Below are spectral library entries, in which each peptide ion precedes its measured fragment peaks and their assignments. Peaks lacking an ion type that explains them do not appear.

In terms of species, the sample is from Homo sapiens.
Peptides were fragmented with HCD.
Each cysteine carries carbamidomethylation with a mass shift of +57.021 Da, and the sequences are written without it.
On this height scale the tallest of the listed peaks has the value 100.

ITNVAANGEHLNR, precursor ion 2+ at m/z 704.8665
175.119 12 y1
186.124 9 int(NV-CO)
187.143 10 a2
214.119 7 int(NV)
216.098 12 int(TN)
311.172 14 b3-H2O
329.181 42 b3
386.205 6 int(TNVA)
491.246 9 y9^2
539.305 23 y4
560.794 7 b11^2
648.320 7 y12^2
725.368 28 y6
839.416 39 y7
910.451 60 y8
981.484 100 y9
1080.550 9 y10
1194.602 21 y11
Probability: 0.99

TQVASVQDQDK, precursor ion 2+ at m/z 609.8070
212.104 5 b2-H2O
230.115 100 b2
262.143 3 y2
329.184 21 b3
373.175 3 y3-NH3
390.201 9 y3
400.221 3 b4
505.230 14 y4
550.277 3 y10-H2O^2
616.267 3 y5-NH3
633.288 12 y5
732.359 11 y6
819.392 40 y7
872.416 3 y8-H2O
890.428 75 y8
989.496 81 y9
1100.532 4 y10-NH3
Probability: 0.99

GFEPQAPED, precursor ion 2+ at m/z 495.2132
116.034 3 y1-H2O
120.081 39 F immonium
134.044 23 y1
141.102 5 int(AP-CO)
169.097 9 int(AP)
177.102 100 a2
198.123 7 int(PQ-CO)
199.107 19 int(EP-CO)
205.096 44 b2
209.091 5 int(EP-H2O)
226.118 59 int(PQ)
227.102 45 int(EP)
245.076 23 y2-H2O
263.086 7 y2
277.118 3 int(FE)
280.127 6 int(APE-H2O)
297.155 54 int(PQA)
298.137 5 int(APE)
334.138 6 b3
342.128 18 y3-H2O
360.138 84 y3
426.196 5 int(EPQA)
431.176 36 y4
523.250 10 int(PQAPE)
559.245 5 b5
602.291 5 a6
613.262 5 b6-NH3
630.286 19 b6
639.260 4 y6-NH3
656.286 20 y6
Probability: 0.99